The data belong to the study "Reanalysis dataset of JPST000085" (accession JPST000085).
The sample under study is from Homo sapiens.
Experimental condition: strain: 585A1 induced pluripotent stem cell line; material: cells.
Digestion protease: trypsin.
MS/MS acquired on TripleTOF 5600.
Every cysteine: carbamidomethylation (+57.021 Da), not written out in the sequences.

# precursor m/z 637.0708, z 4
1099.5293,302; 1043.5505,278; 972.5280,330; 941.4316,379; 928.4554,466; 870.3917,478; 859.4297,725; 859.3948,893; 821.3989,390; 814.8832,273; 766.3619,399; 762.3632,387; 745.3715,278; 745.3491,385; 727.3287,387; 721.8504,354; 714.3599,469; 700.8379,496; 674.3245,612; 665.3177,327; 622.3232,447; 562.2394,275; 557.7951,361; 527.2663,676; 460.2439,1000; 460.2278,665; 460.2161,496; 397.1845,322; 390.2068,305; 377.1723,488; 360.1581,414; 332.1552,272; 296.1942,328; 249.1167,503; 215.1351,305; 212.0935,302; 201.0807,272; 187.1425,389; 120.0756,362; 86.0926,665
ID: GTAFVTLLNGEQAEAAINAFHQSR
Certainty: 90%
Alternatives: none in contention
Mods: none
Calculated monoisotopic mass: 2544.2721 Da
Error: -7.1 ppm
Protein match: Ribonucleoprotein PTB-binding 1 (RAVER1, Q8IY67)
Measured neutral mass: 2544.254 Da
Order not fixed by the main ion series: G1-L7, L8-N9, G10-E11, Q12-A13, A16-I17, Q22-R24
Annotated peaks:
1099.5293,302 none; 1043.5505,278 y9; 972.5280,330 none; 941.4316,379 none; 928.4554,466 y17²⁺; 870.3917,478 none; 859.4297,725 y7; 859.3948,893 none; 821.3989,390 none; 814.8832,273 y15²⁺; 766.3619,399 none; 762.3632,387 none; 745.3715,278 y6; 745.3491,385 none; 727.3287,387 none; 721.8504,354 y13²⁺; 714.3599,469 none; 700.8379,496 none; 674.3245,612 y5; 665.3177,327 none; 622.3232,447 y11²⁺; 562.2394,275 none; 557.7951,361 y10²⁺; 527.2663,676 y4; 460.2439,1000 none; 460.2278,665 none; 460.2161,496 none; 397.1845,322 none; 390.2068,305 y3; 377.1723,488 none; 360.1581,414 none; 332.1552,272 none; 296.1942,328 none; 249.1167,503 none; 215.1351,305 none; 212.0935,302 none; 201.0807,272 none; 187.1425,389 none; 120.0756,362 none; 86.0926,665 none